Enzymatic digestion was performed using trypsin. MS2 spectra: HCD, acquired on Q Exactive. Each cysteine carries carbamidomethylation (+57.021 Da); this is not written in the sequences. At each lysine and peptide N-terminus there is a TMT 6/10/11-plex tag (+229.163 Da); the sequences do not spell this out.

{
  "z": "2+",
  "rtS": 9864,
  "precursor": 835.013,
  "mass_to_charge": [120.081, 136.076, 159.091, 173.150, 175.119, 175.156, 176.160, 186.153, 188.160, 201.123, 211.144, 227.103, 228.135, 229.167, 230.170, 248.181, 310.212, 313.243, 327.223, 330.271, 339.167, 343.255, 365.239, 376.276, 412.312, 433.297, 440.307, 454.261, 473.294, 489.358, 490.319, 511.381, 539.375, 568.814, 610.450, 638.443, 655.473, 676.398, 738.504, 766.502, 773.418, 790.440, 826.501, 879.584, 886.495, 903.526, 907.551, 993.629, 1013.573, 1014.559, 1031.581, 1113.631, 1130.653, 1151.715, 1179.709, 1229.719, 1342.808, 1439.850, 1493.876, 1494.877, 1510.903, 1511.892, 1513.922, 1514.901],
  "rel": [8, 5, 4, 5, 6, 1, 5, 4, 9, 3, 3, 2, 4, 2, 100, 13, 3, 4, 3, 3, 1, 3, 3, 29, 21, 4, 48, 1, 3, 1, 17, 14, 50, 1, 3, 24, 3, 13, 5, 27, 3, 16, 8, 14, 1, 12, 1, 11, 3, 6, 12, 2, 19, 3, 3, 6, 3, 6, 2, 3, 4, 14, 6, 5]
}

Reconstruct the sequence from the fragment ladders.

For the precursor at m/z 835.013 in charge state 2+, the neutral mass is 1668.011 Da.

The y ladder begins at 19.018 (water plus a proton) and is read from the C-terminus:
y1 376.276: +357.258 = K(+229.16)
y2 490.319: +114.043 = N
y3 676.398: +186.079 = W
y4 790.440: +114.042 = N
y5 903.526: +113.086 = L/I
y6 1031.581: +128.055 = Q
y7 1130.653: +99.072 = V
y8 1229.719: +99.066 = V
y9 1342.808: +113.089 = L/I
Subtract the last y ion from the whole peptide (MH+): 326.21 = P with the terminal +229.16

b ladder from the N-terminus, baseline proton = 1.007:
b1 327.223: +326.216 = P with the terminal +229.16
b2 440.307: +113.084 = L/I
b3 539.375: +99.068 = V
b4 638.443: +99.068 = V
b5 766.502: +128.059 = Q
b6 879.584: +113.082 = L/I
b7 993.629: +114.045 = N
b8 1179.709: +186.080 = W
Subtract the last b ion from the whole peptide (MH+, less water): 471.30 = maybe K(+229.16) + N; order not shown

Assigned peptide PLVVQLNWNK, theoretical mass 1668.013 Da. These steps cannot tell L from I.

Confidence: very high
Annotated peaks: 159.091 (immonium W); 228.135 (internal VQ); 230.170 (tag ion); 327.223 (b1+); 376.276 (y1+); 412.312 (a2+); 440.307 (b2+); 473.294 (y2-NH3+); 490.319 (y2+); 511.381 (a3+); 539.375 (b3+); 610.450 (a4+); 638.443 (b4+); 676.398 (y3+); 738.504 (a5+); 766.502 (b5+); 773.418 (y4-NH3+); 790.440 (y4+); 826.501 (p-NH3++); 879.584 (b6+); 886.495 (y5-NH3+); 903.526 (y5+); 993.629 (b7+); 1014.559 (y6-NH3+); 1031.581 (y6+); 1113.631 (y7-NH3+); 1130.653 (y7+); 1151.715 (a8+); 1179.709 (b8+); 1229.719 (y8+); 1342.808 (y9+)